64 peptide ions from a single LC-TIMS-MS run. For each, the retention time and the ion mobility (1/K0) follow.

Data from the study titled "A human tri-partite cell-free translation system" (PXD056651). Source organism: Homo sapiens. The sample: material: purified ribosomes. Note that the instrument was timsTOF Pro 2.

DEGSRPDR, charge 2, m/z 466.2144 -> 1/K0 0.761, RT 6.6 min
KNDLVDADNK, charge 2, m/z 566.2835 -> 1/K0 0.857, RT 13.3 min
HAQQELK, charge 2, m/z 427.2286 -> 1/K0 0.779, RT 7.4 min
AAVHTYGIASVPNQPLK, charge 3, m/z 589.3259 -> 1/K0 0.913, RT 53.8 min
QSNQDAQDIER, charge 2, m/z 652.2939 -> 1/K0 0.906, RT 13.8 min
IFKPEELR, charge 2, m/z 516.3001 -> 1/K0 0.894, RT 36.5 min
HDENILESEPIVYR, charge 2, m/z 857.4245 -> 1/K0 1.044, RT 64.4 min
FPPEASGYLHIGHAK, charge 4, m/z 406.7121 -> 1/K0 0.722, RT 52.2 min
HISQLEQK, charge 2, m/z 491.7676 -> 1/K0 0.833, RT 11.2 min
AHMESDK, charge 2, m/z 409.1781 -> 1/K0 0.735, RT 0.6 min
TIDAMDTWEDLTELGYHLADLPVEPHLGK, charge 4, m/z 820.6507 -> 1/K0 0.993, RT 104.8 min
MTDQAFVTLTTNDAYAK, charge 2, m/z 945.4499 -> 1/K0 1.186, RT 72.7 min
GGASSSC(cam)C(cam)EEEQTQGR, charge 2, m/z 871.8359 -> 1/K0 1.022, RT 9.7 min
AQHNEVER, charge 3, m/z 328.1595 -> 1/K0 0.655, RT 6.9 min
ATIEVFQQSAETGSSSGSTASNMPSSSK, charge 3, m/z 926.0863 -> 1/K0 1.108, RT 58.3 min
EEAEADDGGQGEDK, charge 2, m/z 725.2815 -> 1/K0 0.937, RT 8.9 min
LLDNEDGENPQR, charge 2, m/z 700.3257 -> 1/K0 0.929, RT 24.6 min
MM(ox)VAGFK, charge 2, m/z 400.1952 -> 1/K0 0.726, RT 37.6 min
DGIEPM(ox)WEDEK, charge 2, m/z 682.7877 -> 1/K0 0.954, RT 50.5 min
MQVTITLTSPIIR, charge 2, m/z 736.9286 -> 1/K0 1.000, RT 90.2 min
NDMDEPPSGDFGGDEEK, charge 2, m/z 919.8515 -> 1/K0 1.065, RT 42.0 min
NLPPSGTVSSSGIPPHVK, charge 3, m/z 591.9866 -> 1/K0 0.942, RT 47.5 min
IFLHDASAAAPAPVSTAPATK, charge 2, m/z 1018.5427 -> 1/K0 1.245, RT 56.9 min
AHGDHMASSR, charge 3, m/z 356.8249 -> 1/K0 0.739, RT 2.0 min
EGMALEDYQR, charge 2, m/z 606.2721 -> 1/K0 0.906, RT 41.8 min
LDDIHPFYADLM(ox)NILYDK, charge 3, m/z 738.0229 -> 1/K0 0.901, RT 104.0 min
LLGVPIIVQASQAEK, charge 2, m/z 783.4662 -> 1/K0 1.050, RT 89.0 min
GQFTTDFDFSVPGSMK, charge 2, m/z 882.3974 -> 1/K0 1.098, RT 87.8 min
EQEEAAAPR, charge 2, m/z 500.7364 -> 1/K0 0.833, RT 10.4 min
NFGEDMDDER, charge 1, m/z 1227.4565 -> 1/K0 1.531, RT 29.7 min
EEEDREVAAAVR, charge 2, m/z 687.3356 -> 1/K0 0.934, RT 22.3 min
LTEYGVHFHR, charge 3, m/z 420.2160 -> 1/K0 0.710, RT 30.4 min
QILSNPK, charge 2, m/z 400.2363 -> 1/K0 0.764, RT 19.6 min
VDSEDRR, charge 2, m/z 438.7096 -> 1/K0 0.757, RT 2.3 min
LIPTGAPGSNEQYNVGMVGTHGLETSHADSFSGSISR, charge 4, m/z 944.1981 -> 1/K0 1.085, RT 71.6 min
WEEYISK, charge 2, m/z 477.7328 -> 1/K0 0.835, RT 39.1 min
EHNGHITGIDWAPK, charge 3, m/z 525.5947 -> 1/K0 0.838, RT 42.1 min
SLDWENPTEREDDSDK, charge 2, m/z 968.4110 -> 1/K0 1.082, RT 44.2 min
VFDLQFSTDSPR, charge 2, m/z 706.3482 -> 1/K0 1.009, RT 74.0 min
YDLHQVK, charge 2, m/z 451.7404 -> 1/K0 0.811, RT 19.8 min
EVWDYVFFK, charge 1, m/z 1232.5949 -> 1/K0 1.536, RT 97.7 min
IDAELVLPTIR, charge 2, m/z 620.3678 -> 1/K0 0.898, RT 87.1 min
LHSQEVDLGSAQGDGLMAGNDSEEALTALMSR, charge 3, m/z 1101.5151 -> 1/K0 1.078, RT 92.8 min
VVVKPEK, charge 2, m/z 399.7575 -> 1/K0 0.790, RT 10.0 min
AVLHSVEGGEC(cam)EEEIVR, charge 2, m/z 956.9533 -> 1/K0 1.144, RT 44.5 min
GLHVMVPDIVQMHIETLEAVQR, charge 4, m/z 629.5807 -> 1/K0 0.875, RT 96.6 min
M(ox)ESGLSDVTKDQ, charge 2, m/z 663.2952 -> 1/K0 0.919, RT 35.6 min
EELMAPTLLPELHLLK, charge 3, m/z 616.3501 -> 1/K0 0.925, RT 103.9 min
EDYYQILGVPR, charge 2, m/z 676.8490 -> 1/K0 0.964, RT 77.9 min
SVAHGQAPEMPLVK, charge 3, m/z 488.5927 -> 1/K0 0.793, RT 44.0 min
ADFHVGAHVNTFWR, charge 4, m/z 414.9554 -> 1/K0 0.797, RT 59.8 min
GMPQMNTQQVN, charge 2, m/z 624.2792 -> 1/K0 0.899, RT 42.0 min
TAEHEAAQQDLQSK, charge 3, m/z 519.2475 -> 1/K0 0.741, RT 11.4 min
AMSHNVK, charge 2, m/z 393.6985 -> 1/K0 0.746, RT 5.7 min
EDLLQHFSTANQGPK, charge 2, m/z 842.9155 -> 1/K0 1.038, RT 55.8 min
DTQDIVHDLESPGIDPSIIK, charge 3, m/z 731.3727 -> 1/K0 0.861, RT 91.7 min
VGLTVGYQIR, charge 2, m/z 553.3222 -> 1/K0 0.877, RT 61.2 min
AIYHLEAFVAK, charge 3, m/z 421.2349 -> 1/K0 0.811, RT 60.8 min
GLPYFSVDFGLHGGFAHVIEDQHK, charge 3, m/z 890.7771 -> 1/K0 1.113, RT 92.3 min
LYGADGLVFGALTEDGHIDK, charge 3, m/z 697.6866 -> 1/K0 0.965, RT 89.0 min
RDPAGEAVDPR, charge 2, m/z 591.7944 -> 1/K0 0.905, RT 15.3 min
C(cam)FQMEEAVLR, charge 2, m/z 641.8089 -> 1/K0 0.923, RT 64.7 min
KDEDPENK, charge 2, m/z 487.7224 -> 1/K0 0.763, RT 2.5 min
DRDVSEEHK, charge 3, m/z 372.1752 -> 1/K0 0.690, RT 5.5 min